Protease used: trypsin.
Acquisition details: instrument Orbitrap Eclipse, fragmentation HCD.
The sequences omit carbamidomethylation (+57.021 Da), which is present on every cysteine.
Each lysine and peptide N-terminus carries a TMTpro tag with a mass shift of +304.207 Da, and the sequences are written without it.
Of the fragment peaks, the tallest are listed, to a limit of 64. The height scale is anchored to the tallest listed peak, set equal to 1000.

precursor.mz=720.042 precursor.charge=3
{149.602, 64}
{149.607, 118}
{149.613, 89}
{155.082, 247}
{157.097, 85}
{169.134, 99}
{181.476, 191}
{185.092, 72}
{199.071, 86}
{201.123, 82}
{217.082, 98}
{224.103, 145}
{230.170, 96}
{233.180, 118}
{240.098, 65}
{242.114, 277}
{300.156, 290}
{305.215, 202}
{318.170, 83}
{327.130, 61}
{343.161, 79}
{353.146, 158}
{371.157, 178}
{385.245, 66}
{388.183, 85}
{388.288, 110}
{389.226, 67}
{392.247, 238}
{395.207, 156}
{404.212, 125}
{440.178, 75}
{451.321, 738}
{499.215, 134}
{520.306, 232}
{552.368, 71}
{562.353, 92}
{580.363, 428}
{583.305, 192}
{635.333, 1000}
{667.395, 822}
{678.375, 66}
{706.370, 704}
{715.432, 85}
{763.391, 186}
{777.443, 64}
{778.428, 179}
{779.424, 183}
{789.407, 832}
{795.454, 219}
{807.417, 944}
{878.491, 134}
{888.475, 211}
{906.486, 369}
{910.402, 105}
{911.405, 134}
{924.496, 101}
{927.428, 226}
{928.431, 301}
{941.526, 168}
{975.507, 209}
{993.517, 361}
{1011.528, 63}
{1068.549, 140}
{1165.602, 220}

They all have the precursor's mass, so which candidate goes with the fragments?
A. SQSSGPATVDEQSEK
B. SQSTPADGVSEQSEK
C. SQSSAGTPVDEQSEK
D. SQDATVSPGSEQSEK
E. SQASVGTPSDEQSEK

(D)
Per candidate, the matched b and y ions number 7 for A, 8 for B, 7 for C, 16 for D and 9 for E.

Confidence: secure
Peak assignments:
* 155.082 = int. PG
* 157.097 = int. SP-CO
* 185.092 = int. SP
* 199.071 = int. SE-H2O
* 201.123 = int. TV
* 217.082 = int. SE
* 224.103 = int. SPG-H2O
* 242.114 = int. SPG
* 305.215 = whole tag
* 371.157 = int. PGSE
* 389.226 = y4-H2O++
* 392.247 = b1+
* 451.321 = y1+
* 499.215 = int. PGSEQ
* 520.306 = b2+
* 562.353 = y2-H2O+
* 580.363 = y2+
* 583.305 = y8++
* 635.333 = b3+
* 667.395 = y3+
* 678.375 = a4+
* 706.370 = b4+
* 777.443 = y4-H2O+
* 778.428 = y4-NH3+
* 779.424 = a5+
* 789.407 = b5-H2O+
* 795.454 = y4+
* 807.417 = b5+
* 878.491 = a6+
* 888.475 = b6-H2O+
* 906.486 = b6+
* 924.496 = y5+
* 975.507 = b7-H2O+
* 993.517 = b7+
* 1011.528 = y6+
* 1068.549 = y7+
* 1165.602 = y8+